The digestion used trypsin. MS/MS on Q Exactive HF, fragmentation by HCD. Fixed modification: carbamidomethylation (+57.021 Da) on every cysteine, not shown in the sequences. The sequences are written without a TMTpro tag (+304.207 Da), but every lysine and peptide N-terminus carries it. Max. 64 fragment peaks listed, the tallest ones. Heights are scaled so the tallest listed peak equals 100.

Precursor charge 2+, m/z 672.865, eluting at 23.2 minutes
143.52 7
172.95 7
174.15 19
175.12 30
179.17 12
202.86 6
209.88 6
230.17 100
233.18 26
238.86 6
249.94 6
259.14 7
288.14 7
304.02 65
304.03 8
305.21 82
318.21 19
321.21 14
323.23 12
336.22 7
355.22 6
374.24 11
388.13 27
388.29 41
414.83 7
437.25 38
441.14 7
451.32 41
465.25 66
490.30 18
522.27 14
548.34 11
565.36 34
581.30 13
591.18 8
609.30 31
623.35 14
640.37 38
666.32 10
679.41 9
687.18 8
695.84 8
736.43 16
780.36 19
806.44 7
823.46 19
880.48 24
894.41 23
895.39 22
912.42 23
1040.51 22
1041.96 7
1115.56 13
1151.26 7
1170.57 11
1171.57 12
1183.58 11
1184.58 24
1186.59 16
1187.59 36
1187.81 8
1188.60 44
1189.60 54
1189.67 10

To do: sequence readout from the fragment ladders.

The precursor at m/z 672.865 with charge 2+ has a neutral mass of 1343.715 Da.

y ladder from the C-terminus, baseline water + proton = 19.018:
y1 451.32: +432.30 = K(+304.21)
y2 565.36: +114.04 = N
y3 679.41: +114.05 = N
y4 736.43: +57.02 = G
y5 823.46: +87.03 = S
y6 880.48: +57.02 = G
From the final y ion to the whole peptide (MH+): 464.24 = C(+57.02) with the terminal +304.21

b series, read from the N-terminus, starting from a proton (1.007):
b1 465.25: +464.24 = C(+57.02) with the terminal +304.21
b2 522.27: +57.02 = G
b3 609.30: +87.03 = S
b4 666.32: +57.02 = G
b5 780.36: +114.04 = N
b6 894.41: +114.05 = N
MH+ minus water minus the last b ion: 432.30 = K(+304.21)

The peptide comes out as CGSGNNK, calculated mass 1343.711 Da.

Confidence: firm
Peak assignments:
y1	451.32
y2	565.36
y3	679.41
y4	736.43
y5	823.46
y6	880.48
b1	465.25
b2	522.27
b3	609.30
b4	666.32
b5	780.36
b6	894.41
y2-NH3	548.34
y5-NH3	806.44
a1	437.25
a3	581.30
whole tag	305.21